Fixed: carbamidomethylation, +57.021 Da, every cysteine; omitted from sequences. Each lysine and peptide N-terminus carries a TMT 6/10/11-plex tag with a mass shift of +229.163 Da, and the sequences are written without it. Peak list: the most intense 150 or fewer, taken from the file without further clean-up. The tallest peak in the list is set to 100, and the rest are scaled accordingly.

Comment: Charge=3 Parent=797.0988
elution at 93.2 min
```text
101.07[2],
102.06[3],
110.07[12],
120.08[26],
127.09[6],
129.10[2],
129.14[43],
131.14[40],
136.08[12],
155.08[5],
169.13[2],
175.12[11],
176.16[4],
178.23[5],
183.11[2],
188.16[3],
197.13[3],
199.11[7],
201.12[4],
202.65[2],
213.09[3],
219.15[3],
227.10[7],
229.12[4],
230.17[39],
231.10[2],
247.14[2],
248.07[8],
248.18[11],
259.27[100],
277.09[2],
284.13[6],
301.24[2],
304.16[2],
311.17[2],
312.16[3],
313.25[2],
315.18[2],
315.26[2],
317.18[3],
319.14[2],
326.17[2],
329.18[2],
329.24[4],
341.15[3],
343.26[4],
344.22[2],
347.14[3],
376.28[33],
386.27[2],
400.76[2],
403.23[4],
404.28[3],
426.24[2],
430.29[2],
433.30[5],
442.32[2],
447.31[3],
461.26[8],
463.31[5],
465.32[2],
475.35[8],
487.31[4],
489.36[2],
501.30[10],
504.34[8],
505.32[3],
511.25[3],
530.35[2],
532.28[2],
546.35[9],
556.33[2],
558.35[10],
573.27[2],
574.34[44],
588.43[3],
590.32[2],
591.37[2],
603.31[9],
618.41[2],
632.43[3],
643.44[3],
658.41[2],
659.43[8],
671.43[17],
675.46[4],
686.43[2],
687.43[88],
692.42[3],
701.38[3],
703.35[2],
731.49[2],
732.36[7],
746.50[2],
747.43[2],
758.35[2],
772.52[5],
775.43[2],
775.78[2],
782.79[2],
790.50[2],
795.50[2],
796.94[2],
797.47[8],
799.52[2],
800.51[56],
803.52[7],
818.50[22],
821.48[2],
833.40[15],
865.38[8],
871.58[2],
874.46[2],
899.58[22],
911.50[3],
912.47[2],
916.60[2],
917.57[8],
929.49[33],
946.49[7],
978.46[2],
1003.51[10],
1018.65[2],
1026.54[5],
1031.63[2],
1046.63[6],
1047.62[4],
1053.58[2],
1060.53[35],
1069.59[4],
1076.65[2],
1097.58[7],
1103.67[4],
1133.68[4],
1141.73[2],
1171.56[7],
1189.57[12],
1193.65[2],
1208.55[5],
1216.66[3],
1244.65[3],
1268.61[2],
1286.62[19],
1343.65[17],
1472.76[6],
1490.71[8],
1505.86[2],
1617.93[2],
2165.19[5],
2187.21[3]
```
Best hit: GSSLLIVFGPEGGLTEAEVER 0.99
Modifications: only the fixed ones | Precursor error: +0.3 ppm | Intensity explained: 53% | Cleavages seen: 18 of 20 | Source protein: Ribosomal RNA small subunit methyltransferase E (rsmE, P54461) | Position in protein: 196-216 | Species: Bacillus subtilis | Precursor neutral mass: 2388.275 Da
Annotated peaks: 687.43 is b5, 800.51 is b6, 574.34 is b4, 129.14 is reporter, 131.14 is reporter, 230.17 is cleaved tag, 1060.53 is y10, 120.08 is F immonium, 899.58 is b7, 1286.62 is y12, 1343.65 is y13, 833.40 is y7, 1189.57 is y11, 175.12 is y1, 1003.51 is y9, 603.31 is y5, 546.35 is a4, 1490.71 is y14, 659.43 is a5, 461.26 is b3, 732.36 is y6, 227.10 is int PE, 1171.56 is y11-H2O, 946.49 is y8, 199.11 is int PE-CO, 284.13 is int GPE, 127.09 is int GP-CO, 155.08 is int GP, 772.52 is a6, 229.12 is int EV, 403.23 is y3, 201.12 is int SL, 1103.67 is b9, 102.06 is E immonium, 213.09 is int TE-H2O, 219.15 is int VF-CO, 341.15 is int GPEG, 304.16 is y2, 183.11 is int SL-H2O, 556.33 is b4-H2O, 231.10 is int TE, 532.28 is y4, 1268.61 is y12-H2O, 247.14 is int VF, 329.18 is int GGLT, 871.58 is a7

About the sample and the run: Species of origin: Bacillus subtilis PY79. Recorded for this sample: strain: PY79; material: mature spores; extract: high pH reversed-phase peptide fraction; fraction: 4. The proteins underwent trypsin digestion. MS instrument: Orbitrap Fusion.